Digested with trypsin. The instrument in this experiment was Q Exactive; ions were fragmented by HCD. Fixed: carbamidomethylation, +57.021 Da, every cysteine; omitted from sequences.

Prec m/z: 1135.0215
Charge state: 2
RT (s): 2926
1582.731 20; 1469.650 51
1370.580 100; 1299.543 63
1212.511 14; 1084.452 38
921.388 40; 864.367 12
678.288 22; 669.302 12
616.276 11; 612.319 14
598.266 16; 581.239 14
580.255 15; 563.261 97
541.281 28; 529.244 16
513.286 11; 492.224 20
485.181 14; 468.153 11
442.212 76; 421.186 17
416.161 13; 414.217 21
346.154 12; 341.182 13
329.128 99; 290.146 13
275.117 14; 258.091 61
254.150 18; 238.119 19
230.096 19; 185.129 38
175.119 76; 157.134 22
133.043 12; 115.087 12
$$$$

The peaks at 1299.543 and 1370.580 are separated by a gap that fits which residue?
Peak-to-peak difference 71.037; matches alanine (A), residue mass 71.037.

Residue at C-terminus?
The residue is arginine (R).

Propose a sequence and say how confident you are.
{"LASSPCALVASQYGWDAAMDR": "99%"}

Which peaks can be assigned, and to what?
133.04 is imm. C(cam), 157.13 is a2, 175.12 is y1, 185.13 is b2, 230.10 is internal-PC-CO, 254.15 is b3-H2O, 258.09 is internal-PC, 290.15 is y2, 329.13 is internal-PCA, 341.18 is b4-H2O, 416.16 is internal-SPCA, 421.19 is y3, 442.21 is internal-PCAL, 492.22 is y4, 541.28 is internal-PCALV, 563.26 is y5, 598.27 is b6-H2O, 612.32 is internal-PCALVA, 616.28 is b6, 669.30 is b7-H2O, 678.29 is y6, 864.37 is y7, 921.39 is y8, 1084.45 is y9, 1212.51 is y10, 1299.54 is y11, 1370.58 is y12, 1469.65 is y13, 1582.73 is y14

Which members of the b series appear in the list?
b2 and b6.

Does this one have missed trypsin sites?
No.